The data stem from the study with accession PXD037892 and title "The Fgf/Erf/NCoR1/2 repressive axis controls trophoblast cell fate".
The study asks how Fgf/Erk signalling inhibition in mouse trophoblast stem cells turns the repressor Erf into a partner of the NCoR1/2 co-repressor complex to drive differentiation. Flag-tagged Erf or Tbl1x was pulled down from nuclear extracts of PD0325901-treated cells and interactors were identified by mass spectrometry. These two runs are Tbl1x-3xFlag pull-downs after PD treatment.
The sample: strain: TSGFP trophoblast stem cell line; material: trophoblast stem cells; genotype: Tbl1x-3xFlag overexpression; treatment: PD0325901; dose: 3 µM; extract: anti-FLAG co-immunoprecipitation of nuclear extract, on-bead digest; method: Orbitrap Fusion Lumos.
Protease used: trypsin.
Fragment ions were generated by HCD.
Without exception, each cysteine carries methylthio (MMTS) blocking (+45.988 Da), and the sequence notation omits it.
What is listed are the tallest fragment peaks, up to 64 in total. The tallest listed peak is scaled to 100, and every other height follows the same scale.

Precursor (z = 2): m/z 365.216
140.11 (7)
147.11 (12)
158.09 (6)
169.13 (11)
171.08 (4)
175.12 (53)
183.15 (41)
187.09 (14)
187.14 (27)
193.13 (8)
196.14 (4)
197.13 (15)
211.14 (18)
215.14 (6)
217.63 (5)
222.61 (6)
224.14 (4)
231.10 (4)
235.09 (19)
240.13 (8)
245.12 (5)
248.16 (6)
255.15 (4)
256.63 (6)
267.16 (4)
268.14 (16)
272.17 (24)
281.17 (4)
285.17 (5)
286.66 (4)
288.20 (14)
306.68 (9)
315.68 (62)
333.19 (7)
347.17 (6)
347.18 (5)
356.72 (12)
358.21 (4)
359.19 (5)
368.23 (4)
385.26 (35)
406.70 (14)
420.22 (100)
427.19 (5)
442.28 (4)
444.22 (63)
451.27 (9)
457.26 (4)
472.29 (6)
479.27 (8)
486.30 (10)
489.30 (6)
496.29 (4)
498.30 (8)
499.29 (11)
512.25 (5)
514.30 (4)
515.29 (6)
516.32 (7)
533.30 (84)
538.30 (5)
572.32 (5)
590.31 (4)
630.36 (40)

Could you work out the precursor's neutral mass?
728.417 Da [(m/z − 1.00728) × 2].

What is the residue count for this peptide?
Length: 7 residues.

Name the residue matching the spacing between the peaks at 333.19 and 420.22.
They sit 87.03 apart, and that matches serine (S) (residue mass 87.03).

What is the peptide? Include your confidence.
VPLSASR
Confidence: 0.99

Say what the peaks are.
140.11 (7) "?"
147.11 (12) "?"
158.09 (6) "y1-NH3"
169.13 (11) "a2"
171.08 (4) "?"
175.12 (53) "y1"
183.15 (41) "internal PL-CO"
187.09 (14) "?"
187.14 (27) "?"
193.13 (8) "?"
196.14 (4) "?"
197.13 (15) "b2"
211.14 (18) "internal PL"
215.14 (6) "?"
217.63 (5) "?"
222.61 (6) "?"
224.14 (4) "?"
231.10 (4) "?"
235.09 (19) "?"
240.13 (8) "?"
245.12 (5) "y2-NH3"
248.16 (6) "?"
255.15 (4) "?"
256.63 (6) "?"
267.16 (4) "y5++"
268.14 (16) "?"
272.17 (24) "?"
281.17 (4) "?"
285.17 (5) "?"
286.66 (4) "?"
288.20 (14) "?"
306.68 (9) "y6-H2O++"
315.68 (62) "y6++"
333.19 (7) "y3"
347.17 (6) "?"
347.18 (5) "?"
356.72 (12) "?"
358.21 (4) "?"
359.19 (5) "?"
368.23 (4) "?"
385.26 (35) "?"
406.70 (14) "?"
420.22 (100) "y4"
427.19 (5) "?"
442.28 (4) "?"
444.22 (63) "?"
451.27 (9) "?"
457.26 (4) "?"
472.29 (6) "?"
479.27 (8) "?"
486.30 (10) "?"
489.30 (6) "?"
496.29 (4) "?"
498.30 (8) "?"
499.29 (11) "?"
512.25 (5) "?"
514.30 (4) "?"
515.29 (6) "y5-H2O"
516.32 (7) "?"
533.30 (84) "y5"
538.30 (5) "?"
572.32 (5) "?"
590.31 (4) "?"
630.36 (40) "y6"

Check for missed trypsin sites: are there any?
Count: 0.

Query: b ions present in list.
b2.

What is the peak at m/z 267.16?
m/z: 267.16 | Ion: y5++ | Description: the last 5 residues (LSASR), charge 2+